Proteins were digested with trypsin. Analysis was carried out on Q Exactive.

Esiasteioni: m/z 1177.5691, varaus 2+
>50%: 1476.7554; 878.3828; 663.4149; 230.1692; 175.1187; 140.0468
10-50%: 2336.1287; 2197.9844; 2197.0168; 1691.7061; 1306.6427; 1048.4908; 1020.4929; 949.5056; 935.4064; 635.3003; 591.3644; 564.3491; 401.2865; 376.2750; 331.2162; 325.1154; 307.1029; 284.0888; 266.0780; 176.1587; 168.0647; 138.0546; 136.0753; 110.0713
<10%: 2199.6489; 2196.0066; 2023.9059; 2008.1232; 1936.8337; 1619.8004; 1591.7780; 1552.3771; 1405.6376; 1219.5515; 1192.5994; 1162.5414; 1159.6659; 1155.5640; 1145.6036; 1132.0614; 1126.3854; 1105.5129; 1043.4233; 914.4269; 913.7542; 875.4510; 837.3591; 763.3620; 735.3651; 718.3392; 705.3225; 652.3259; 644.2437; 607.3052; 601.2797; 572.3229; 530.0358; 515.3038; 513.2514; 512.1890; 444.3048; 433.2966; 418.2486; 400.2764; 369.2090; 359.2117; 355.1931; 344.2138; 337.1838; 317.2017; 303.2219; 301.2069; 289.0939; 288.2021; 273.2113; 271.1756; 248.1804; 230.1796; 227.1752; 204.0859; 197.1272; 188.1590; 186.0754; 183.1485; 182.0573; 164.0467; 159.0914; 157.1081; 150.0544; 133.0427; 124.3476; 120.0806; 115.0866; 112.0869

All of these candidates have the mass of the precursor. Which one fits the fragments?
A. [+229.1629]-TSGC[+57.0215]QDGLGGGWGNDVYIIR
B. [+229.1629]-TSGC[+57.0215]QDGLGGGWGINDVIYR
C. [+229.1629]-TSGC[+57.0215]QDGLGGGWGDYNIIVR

A = [+229.1629]-TSGC[+57.0215]QDGLGGGWGNDVYIIR. Tally of matched b and y ions: 23 for A, 18 for B and 18 for C.

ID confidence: secure, 99%
Annotated peaks:
112.0869,imm R-17
133.0427,imm C(cam)
136.0753,imm Y
157.1081,y1-18
159.0914,imm W
175.1187,y1
227.1752,internal II
230.1692,intact tag
271.1756,y2-17
288.2021,y2
289.0939,internal C[+57.0215]Q
303.2219,a1
331.2162,b1
401.2865,y3
418.2486,b2
564.3491,y4
607.3052,a4
635.3003,b4
663.4149,y5
735.3651,a5
763.3620,b5
875.4510,y7-17
878.3828,b6
935.4064,b7
949.5056,y8
1020.4929,a8
1048.4908,b8
1105.5129,b9
1162.5414,b10
1192.5994,y10
1219.5515,b11
1306.6427,y12
1405.6376,b12
1476.7554,y14
1591.7780,y15
1691.7061,b15
1936.8337,b17-17
2023.9059,y19